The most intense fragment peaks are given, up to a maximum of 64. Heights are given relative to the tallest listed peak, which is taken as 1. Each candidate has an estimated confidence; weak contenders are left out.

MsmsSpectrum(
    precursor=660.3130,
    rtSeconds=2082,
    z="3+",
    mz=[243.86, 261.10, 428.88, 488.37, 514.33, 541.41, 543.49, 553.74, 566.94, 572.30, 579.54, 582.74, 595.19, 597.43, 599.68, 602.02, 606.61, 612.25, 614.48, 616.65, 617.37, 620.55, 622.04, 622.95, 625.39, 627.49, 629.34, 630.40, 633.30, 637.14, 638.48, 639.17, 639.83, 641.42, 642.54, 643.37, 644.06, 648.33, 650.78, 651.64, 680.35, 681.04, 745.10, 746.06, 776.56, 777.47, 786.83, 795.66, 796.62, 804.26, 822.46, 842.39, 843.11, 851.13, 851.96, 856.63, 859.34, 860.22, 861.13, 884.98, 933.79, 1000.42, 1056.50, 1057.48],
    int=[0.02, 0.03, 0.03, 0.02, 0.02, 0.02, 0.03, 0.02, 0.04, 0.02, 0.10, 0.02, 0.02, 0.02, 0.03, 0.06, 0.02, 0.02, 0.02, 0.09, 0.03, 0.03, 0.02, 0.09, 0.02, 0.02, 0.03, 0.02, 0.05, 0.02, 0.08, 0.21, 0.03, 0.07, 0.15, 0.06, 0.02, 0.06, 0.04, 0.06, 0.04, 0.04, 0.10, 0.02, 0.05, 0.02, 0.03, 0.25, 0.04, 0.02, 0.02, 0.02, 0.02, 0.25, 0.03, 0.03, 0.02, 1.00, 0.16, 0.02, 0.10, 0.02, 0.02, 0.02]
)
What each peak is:
856.63,y7
579.54,y10++ +VSD
745.10,y13++ +ESD
860.22,y15++ +ET
933.79,y16++ +M[+15.9949]
622.95,y16+++
261.10,b2 +LM[+15.9949]
822.46,b7
851.13,y15-H2O++
804.26,b7-H2O
795.66,y14++ or b14++
Match: LM[+15.9949]ETESDVSDRPDVIEK, very high, 99%
Modified residues: oxidation on M2
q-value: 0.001
Source protein: ATP-binding cassette, subfamily B (SAMN02745229_04103, A0A1M6GK23)
Location: 330-346
Organism: Butyrivibrio fibrisolvens
Residues the ladder does not order: E3-T4, E5-D7, V8-D10, R11-K17

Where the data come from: The digest was prepared with trypsin. Fragmented by CID. MS2 resolution: low (0.5 m/z tolerance).